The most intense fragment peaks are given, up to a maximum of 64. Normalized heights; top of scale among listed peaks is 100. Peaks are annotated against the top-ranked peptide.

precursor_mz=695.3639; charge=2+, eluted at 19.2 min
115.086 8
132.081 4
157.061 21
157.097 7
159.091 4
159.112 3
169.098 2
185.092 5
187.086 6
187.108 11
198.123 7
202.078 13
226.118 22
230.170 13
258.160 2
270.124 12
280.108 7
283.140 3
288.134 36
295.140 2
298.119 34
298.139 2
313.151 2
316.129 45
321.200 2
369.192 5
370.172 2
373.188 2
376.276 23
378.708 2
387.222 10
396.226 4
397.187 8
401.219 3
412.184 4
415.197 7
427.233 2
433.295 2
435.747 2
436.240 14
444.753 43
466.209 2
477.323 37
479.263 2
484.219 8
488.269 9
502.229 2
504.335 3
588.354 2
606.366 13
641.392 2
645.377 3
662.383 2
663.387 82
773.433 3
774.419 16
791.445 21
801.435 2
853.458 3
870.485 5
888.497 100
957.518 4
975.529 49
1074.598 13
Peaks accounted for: y6 888.50; y4 663.39; y7 975.53; b2 316.13; y6(2+) 444.75; y2 477.32; a2 288.13; b2-18 298.12; y1 376.28; internal PQ 226.12; y5 791.45; y5-17 774.42; y6-17(2+) 436.24; intact tag 230.17; y3 606.37; y8 1074.60; internal VS 187.11; y5-18(2+) 387.22; y7(2+) 488.27; b4-18 484.22; b3-18 397.19; b3 415.20; internal SP-28 157.10; internal PQ-28 198.12; internal SP 185.09; y6-18 870.49; y7-18 957.52; imm. W 159.09; internal PQGE 412.18; y5(2+) 396.23; y5-18 773.43; internal PQG 283.14; internal VS-28 159.11; y4-18 645.38; y7-18(2+) 479.26; internal WVS 373.19; y6-18(2+) 435.75; b4 502.23; internal SPQ-18 295.14; y3-18 588.35; internal SPQ 313.15; internal VS-18 169.10; internal SPQG 370.17
Peptide: EWVSPQGETK(tmt) (0.99)
Mods: a TMT 6/10/11-plex tag on K10 | Calculated monoisotopic mass: 1388.7139 Da | Mass error: -0.5 ppm | Explained intensity: 87% | Backbone bonds with an ion: 8 of 9 | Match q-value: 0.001

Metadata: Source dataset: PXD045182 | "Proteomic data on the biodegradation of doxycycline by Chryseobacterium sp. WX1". In terms of species, the sample is from Chryseobacterium sp. P567. Sample details: strain: WX1; material: cells; time: 24 h; medium: doxycycline degradation medium. Enzyme used for proteolysis: trypsin. The instrument in this experiment was Orbitrap Exploris 480; ions were fragmented by HCD.